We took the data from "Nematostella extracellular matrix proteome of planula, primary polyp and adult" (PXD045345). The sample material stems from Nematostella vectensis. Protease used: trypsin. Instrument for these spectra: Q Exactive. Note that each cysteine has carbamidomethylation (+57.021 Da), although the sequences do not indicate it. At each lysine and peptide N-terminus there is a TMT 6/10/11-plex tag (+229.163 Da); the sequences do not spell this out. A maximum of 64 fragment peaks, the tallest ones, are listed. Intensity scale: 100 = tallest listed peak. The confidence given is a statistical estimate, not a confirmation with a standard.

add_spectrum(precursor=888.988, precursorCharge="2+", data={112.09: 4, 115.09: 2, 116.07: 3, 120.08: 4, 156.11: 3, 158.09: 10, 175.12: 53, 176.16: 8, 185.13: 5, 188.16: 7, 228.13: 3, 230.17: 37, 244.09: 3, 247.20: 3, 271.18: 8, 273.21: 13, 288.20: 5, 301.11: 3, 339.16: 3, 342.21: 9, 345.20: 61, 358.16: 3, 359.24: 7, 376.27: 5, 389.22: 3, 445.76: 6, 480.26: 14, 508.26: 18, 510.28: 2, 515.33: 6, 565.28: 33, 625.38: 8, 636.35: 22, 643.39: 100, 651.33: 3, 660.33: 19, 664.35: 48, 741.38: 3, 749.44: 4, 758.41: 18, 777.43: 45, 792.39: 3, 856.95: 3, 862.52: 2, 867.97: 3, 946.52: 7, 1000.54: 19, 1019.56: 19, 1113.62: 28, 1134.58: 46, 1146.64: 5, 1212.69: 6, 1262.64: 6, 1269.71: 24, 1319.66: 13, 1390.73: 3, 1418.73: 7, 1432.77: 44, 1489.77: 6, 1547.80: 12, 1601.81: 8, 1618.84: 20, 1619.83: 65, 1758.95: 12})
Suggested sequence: DYGVLLEDQGVALR
Confidence: firm
Elemental formula: C76[13C]4H130N19[15N]O25
Matched intensity: 76%
Cleavages seen: 12 of 13
Organism: Nematostella vectensis
Neutral mass: 1775.961 Da
Order taken from the database: L6-E7
Explained peaks: 112.09 (immonium R-NH3), 158.09 (y1-NH3+), 175.12 (y1+), 185.13 (AL internal), 228.13 (GVA internal), 230.17 (intact tag), 244.09 (DQ internal), 271.18 (y2-NH3+), 288.20 (y2+), 301.11 (DQG internal), 342.21 (y3-NH3+), 345.20 (b1+), 358.16 (LED internal), 359.24 (y3+), 480.26 (a2+), 508.26 (b2+), 515.33 (y5+), 565.28 (b3+), 636.35 (a4+), 643.39 (y6+), 664.35 (b4+), 741.38 (y7-NH3+), 749.44 (a5+), 758.41 (y7+), 777.43 (b5+), 1000.54 (y9+), 1019.56 (b7+), 1113.62 (y10+), 1134.58 (b8+), 1212.69 (y11+), 1262.64 (b9+), 1269.71 (y12+), 1319.66 (b10+), 1390.73 (a11+), 1418.73 (b11+), 1432.77 (y13+), 1489.77 (b12+)